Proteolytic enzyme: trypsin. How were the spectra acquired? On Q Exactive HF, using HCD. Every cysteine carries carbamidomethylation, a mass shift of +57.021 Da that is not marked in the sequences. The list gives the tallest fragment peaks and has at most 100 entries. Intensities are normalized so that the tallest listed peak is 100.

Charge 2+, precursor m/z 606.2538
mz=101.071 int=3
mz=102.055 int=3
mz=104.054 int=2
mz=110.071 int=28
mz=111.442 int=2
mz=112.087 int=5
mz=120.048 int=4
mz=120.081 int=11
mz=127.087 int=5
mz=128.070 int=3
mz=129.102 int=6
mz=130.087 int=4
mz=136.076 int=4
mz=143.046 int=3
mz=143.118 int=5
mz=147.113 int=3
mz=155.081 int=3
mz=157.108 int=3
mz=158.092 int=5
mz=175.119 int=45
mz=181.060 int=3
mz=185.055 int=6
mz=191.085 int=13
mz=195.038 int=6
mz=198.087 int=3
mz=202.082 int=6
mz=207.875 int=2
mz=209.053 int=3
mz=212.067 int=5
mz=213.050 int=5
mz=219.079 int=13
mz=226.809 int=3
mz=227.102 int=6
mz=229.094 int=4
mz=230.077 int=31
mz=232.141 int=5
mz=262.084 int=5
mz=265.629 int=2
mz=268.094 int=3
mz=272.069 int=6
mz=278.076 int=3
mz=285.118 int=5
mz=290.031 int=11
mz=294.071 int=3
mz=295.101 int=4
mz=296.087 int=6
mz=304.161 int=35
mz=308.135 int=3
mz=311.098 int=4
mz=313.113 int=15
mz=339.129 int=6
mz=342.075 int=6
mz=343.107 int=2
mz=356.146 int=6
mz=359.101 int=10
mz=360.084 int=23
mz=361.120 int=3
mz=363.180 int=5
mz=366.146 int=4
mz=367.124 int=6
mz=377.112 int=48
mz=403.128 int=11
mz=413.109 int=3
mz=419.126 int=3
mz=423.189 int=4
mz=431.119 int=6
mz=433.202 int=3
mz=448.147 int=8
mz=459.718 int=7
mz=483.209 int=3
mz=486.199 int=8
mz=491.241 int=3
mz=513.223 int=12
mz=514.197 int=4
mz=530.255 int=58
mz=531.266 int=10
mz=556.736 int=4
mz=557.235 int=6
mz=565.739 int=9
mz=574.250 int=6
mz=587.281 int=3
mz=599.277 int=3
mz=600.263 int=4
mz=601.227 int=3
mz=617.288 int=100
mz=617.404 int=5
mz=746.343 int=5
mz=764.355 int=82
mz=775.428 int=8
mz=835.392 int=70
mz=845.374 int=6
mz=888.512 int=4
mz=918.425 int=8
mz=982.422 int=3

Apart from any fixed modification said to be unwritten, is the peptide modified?
Yes; oxidation on M3.

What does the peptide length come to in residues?
Its length is 10 residues.

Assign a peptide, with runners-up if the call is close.
DNM[Oxidation]AFSPEER (99%)

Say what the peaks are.
imm. E 102.055; imm. M 104.054; imm. R-17 112.087; imm. F 120.081; y1-18 157.108; y1-17 158.092; y1 175.119; int(M[Oxidation]A-28) 191.085; a2 202.082; b2-18 212.067; b2-17 213.050; int(M[Oxidation]A) 219.079; int(PE) 227.102; b2 230.077; int(NM[Oxidation]) 262.084; y2 304.161; b3-64 313.113; int(PEE) 356.146; b3-18 359.101; b3-17 360.084; int(M[Oxidation]AF) 366.146; b3 377.112; b4-17 431.119; y3 433.202; b4 448.147; y8-17^2 483.209; y4 530.255; precursor-64^2 574.250; y5-18 599.277; y5-17 600.263; y5 617.288; y6-18 746.343; y6 764.355; y7 835.392; y8-64 918.425; y8 982.422

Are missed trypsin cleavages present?
No missed sites.